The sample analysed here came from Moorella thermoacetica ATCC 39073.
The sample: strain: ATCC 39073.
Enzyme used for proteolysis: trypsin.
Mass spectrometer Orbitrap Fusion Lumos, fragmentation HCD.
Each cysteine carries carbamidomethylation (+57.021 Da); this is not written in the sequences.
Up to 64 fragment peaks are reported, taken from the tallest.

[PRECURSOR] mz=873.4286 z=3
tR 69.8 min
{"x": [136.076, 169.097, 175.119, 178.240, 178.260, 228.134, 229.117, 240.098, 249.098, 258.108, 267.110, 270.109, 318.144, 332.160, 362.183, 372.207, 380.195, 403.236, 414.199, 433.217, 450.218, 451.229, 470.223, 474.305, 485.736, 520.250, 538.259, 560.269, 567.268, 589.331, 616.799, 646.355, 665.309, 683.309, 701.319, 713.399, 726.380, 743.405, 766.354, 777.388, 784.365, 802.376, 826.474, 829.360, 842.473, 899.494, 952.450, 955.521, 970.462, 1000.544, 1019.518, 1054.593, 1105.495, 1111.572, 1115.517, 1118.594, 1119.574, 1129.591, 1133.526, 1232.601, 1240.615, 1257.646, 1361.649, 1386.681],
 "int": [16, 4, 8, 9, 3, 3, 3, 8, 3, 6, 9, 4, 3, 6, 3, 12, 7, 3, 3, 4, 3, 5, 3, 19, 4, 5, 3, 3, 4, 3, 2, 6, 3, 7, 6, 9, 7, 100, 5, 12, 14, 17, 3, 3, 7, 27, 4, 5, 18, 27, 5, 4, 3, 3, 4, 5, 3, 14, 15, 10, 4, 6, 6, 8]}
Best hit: EHLASYTPAYVEQETGVPGDTVVR (0.99)
Chemical formula: C115H176N30O40 | Error: -0.8 ppm | Matched intensity: 85% | Bond coverage: 20 of 23 | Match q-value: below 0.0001 | Neutral mass: 2617.264 Da | Residues the ladder does not order: E1-H2, T21-V23
Fragment assignments:
ion	m/z
y1	175.119
y4	474.305
y5	589.331
y6	646.355
y7	743.405
y7++	372.207
y8	842.473
y9	899.494
y10	1000.544
y11	1129.591
y12	1257.646
y13	1386.681
b2	267.110
b3	380.195
b4	451.229
b5	538.259
b6	701.319
b7	802.376
b8++	450.218
b9	970.462
b9++	485.736
b10	1133.526
b10++	567.268
b11	1232.601
b11++	616.799
b12	1361.649
y7-NH3	726.380
y11-H2O	1111.572
y12-NH3	1240.615
b2-H2O	249.098
b3-H2O	362.183
b4-H2O	433.217
b5-H2O	520.250
b6-H2O	683.309
b7-H2O	784.365
b9-H2O	952.450
b10-H2O	1115.517
internal PA	169.097
internal VE	229.117
internal EQ-H2O	240.098
internal EQ	258.108
internal PGD	270.109
internal PAY	332.160
internal PGDTV	470.223
internal PAYVE	560.269
imm(Y)	136.076